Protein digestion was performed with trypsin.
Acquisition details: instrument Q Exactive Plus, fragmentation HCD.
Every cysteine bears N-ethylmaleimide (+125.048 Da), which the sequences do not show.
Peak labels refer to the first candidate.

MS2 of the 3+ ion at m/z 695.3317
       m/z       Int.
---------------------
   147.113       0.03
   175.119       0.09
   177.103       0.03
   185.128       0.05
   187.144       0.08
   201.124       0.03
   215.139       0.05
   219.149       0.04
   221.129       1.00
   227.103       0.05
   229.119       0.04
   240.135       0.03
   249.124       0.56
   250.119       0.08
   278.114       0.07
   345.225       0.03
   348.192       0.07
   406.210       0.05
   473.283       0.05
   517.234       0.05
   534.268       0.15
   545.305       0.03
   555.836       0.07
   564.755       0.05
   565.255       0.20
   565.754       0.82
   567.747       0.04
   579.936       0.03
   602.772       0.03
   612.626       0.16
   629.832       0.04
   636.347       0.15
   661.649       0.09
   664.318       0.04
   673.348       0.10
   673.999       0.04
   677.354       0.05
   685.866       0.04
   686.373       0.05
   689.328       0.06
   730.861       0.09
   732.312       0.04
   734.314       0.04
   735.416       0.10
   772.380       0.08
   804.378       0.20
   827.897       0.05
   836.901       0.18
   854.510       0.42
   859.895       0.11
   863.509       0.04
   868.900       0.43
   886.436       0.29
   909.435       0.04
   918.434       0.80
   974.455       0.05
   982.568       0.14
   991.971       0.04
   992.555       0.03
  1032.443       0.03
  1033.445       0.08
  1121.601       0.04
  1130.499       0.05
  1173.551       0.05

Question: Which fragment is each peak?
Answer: 175.119 (y1+); 201.124 (internal-VE-CO); 221.129 (a2+); 229.119 (internal-VE); 249.124 (b2+); 345.225 (y3+); 348.192 (b3+); 473.283 (y4+); 612.626 (y15+++); 629.832 (y10++); 636.347 (y5+); 661.649 (y16+++); 673.348 (y11++); 673.999 (precursor-CH4SO+++); 689.328 (precursor-H2O+++); 730.861 (y12++); 735.416 (y6+); 772.380 (y13-CH4SO++); 804.378 (y13++); 836.901 (y14-CH4SO++); 859.895 (y14-H2O++); 863.509 (y7+); 868.900 (y14++); 886.436 (y15-CH4SO++); 909.435 (y15-H2O++); 918.434 (y15++); 991.971 (y16++); 992.555 (y8+); 1121.601 (y9+)

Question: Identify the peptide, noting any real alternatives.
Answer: {"TFVEM(ox)DSHEEKVYQAVR": "very high, 99%"}